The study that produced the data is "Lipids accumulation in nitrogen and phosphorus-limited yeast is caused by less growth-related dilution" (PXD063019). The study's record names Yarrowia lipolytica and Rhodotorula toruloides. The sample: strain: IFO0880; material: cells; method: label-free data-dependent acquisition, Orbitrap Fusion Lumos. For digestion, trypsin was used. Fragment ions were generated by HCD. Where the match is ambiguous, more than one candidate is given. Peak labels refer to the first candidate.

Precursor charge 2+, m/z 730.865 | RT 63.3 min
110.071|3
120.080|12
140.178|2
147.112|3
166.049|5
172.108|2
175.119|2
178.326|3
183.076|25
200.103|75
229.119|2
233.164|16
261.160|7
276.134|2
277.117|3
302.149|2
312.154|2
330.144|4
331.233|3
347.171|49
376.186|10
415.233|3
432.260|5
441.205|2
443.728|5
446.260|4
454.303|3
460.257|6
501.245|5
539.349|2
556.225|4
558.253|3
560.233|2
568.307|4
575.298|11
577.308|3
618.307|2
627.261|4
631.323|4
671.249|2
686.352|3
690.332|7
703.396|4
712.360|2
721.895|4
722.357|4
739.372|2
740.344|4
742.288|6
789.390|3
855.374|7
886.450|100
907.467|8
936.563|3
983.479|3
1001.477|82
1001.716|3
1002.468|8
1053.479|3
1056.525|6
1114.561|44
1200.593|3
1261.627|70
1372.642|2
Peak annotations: 147.112 y1 +K, 331.233 y3 +AL, 446.260 y4 +D, 575.298 y5 +E, 690.332 y6 +D, 789.390 y7 +V, 886.450 y8 +P, 443.728 y8^2, 1001.477 y9 +D, 501.245 y9^2, 1114.561 y10 +I, 1261.627 y11 +F, 631.323 y11^2, 200.103 b2 +AQ, 347.171 b3 +F, 460.257 b4 +I, 183.076 b2-17, 330.144 b3-17, 558.253 b5-17, 172.108 a2, 432.260 a4, 722.357 prec-17^2, 229.119 internal-ID, 233.164 internal-FI-28, 261.160 internal-FI, 276.134 internal-QF, 312.154 internal-DPV, 376.186 internal-FID, 556.225 internal-PVDED, 627.261 internal-PVDEDA, 120.080 immonium F
Top candidate: AQFIDPVDEDALK
Assignment confidence: 99%
PTMs: none
Bond coverage: 10 of 12
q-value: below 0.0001
Cleavage: one end was not made by the enzyme
Residues whose order the peaks leave open: A1-Q2, A11-L12